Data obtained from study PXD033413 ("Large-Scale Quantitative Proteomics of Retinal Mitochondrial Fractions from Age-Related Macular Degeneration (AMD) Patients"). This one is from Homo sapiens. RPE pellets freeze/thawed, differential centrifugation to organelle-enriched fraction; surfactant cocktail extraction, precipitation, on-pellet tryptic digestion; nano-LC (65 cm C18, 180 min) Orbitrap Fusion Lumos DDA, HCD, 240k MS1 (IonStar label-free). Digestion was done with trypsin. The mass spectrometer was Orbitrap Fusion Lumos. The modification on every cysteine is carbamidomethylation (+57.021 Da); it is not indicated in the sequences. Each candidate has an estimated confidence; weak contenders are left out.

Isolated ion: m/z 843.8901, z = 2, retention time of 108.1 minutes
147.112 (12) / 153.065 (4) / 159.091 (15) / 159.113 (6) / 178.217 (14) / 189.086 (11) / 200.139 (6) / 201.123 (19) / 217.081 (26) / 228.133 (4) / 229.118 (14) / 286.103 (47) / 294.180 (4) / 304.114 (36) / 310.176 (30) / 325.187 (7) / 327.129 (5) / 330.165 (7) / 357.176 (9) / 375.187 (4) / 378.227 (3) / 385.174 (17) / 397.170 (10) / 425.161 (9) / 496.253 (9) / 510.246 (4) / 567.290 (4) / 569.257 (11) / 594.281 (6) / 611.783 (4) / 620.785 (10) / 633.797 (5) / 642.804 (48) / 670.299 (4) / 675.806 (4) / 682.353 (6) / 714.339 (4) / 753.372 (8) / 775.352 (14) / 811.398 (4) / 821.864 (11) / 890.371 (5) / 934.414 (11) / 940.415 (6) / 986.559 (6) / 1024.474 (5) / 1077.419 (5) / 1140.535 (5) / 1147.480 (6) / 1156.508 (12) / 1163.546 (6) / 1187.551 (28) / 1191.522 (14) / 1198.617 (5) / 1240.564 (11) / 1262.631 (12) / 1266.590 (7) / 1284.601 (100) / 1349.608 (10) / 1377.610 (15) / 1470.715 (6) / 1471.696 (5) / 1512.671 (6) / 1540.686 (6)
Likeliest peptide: SESVPPVTDWAWYK with a sodium ion in place of a proton (+21.982 Da) (unlocalised) - probable
Protein: Basigin (BSG, P35613); Location: 244-257
Ion assignments:
mz,ion
1284.601,y10
642.804,y10^2+
286.103,b3-H2O
304.114,b3
310.176,y2
1187.551,y9
217.081,b2
201.123,internal VT
385.174,b4-H2O
159.091,immonium W
1377.610,b12
1191.522,b11
147.112,y1
189.086,a2
934.414,b9
1349.608,a12
496.253,y3
753.372,y5
1266.590,y10-H2O
1540.686,b13
1512.671,a13
1470.715,y12
594.281,y9^2+
633.797,y10-H2O^2+
890.371,y6
567.290,y4
294.180,internal VPP